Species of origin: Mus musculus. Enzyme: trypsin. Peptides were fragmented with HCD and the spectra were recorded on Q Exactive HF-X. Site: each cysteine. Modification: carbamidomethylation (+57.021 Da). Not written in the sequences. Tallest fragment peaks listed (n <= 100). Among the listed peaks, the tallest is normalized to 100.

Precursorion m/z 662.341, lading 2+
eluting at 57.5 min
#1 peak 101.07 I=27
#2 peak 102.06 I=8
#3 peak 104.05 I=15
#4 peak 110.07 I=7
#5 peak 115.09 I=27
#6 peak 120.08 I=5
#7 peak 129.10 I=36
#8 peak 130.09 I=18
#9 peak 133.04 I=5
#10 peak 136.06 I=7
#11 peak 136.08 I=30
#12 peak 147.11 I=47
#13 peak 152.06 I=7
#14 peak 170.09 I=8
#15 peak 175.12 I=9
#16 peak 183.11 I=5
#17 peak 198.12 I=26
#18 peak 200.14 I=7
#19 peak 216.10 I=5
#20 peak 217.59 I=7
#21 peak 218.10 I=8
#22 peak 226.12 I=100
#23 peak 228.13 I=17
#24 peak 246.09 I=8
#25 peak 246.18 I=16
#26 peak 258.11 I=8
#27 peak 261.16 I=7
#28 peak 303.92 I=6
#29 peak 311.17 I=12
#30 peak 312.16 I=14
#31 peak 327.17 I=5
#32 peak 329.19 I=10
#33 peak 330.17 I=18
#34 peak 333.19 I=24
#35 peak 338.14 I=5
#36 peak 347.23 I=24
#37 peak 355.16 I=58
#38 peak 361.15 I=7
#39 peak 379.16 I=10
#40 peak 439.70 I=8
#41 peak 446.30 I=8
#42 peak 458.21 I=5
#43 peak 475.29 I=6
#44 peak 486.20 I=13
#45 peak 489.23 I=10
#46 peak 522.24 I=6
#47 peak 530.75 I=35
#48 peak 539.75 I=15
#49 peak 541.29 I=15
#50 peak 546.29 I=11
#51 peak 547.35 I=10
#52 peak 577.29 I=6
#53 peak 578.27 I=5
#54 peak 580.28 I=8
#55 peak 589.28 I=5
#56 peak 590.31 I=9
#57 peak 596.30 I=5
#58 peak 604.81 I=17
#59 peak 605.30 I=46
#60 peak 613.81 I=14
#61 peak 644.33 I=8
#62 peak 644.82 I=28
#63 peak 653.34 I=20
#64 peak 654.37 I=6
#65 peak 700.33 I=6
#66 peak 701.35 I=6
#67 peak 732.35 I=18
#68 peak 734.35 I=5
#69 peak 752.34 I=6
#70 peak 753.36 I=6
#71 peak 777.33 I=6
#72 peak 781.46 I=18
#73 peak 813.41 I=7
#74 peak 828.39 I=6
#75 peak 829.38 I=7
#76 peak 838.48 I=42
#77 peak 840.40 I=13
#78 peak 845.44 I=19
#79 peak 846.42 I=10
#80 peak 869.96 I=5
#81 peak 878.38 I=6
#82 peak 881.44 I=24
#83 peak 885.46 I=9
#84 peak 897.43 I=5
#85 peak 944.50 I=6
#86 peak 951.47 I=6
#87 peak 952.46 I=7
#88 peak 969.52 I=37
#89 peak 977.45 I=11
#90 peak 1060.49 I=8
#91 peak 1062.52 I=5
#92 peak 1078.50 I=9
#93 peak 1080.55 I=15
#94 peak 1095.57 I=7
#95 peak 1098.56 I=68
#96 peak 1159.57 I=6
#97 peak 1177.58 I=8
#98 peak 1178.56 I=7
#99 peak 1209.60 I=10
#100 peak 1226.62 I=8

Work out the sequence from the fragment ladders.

The 2+ precursor at m/z 662.341 corresponds to a neutral mass of 1322.667 Da.

Reading the y ions from the C-terminus, with water plus a proton (19.018) as the start:
y1 147.11: +128.09 = K
y2 246.18: +99.07 = V
y3 347.23: +101.05 = T
y4 446.30: +99.07 = V
y5 547.35: +101.05 = T
y7 781.46: +234.11 = a gap, perhaps A + Y, or F + S, or H + P
y8 838.48: +57.02 = G
y9 969.52: +131.04 = M
y10 1098.56: +129.04 = E
y11 1226.62: +128.06 = Q
Whole peptide (MH+) minus the last y ion: 97.05 = P

b ions: N-terminus first, starting mass one proton (1.007):
b2 226.12: +225.11 = a gap, perhaps P + Q
b3 355.16: +129.04 = E
b4 486.20: +131.04 = M
b(n) 777.33: +291.13 = a gap, perhaps Q + Y
b(n) 878.38: +101.05 = T
b(n) 977.45: +99.07 = V
b(n) 1078.50: +101.05 = T
b(n) 1177.58: +99.08 = V
Step from the final b ion to the whole peptide (MH+ - H2O): 128.08 = K

Partial sequence: PQEMG(234.11 Da)TVTVK.

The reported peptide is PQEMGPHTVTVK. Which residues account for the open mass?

- PH: calculated 234.112, observed 234.11
The whole peptide comes to 1322.665 Da, against 1322.667 measured.

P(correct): 0.99
Fragment annotation:
101.07 immonium Q
102.06 immonium E
104.05 immonium M
110.07 immonium H
129.10 y1-18
130.09 y1-17
147.11 y1
198.12 a2
226.12 b2
246.18 y2
258.11 internal QE
327.17 a3
338.14 b3-17
347.23 y3
355.16 b3
439.70 b8(2+)
446.30 y4
458.21 a4
486.20 b4
489.23 b9(2+)
530.75 b10-18(2+)
539.75 b10(2+)
547.35 y5
580.28 b11-18(2+)
589.28 b11(2+)
604.81 y11-18(2+)
605.30 y11-17(2+)
613.81 y11(2+)
653.34 prec-18(2+)
777.33 b7
781.46 y7
838.48 y8
878.38 b8
969.52 y9
977.45 b9
1060.49 b10-18
1078.50 b10
1080.55 y10-18
1098.56 y10
1159.57 b11-18
1177.58 b11
1209.60 y11-17
1226.62 y11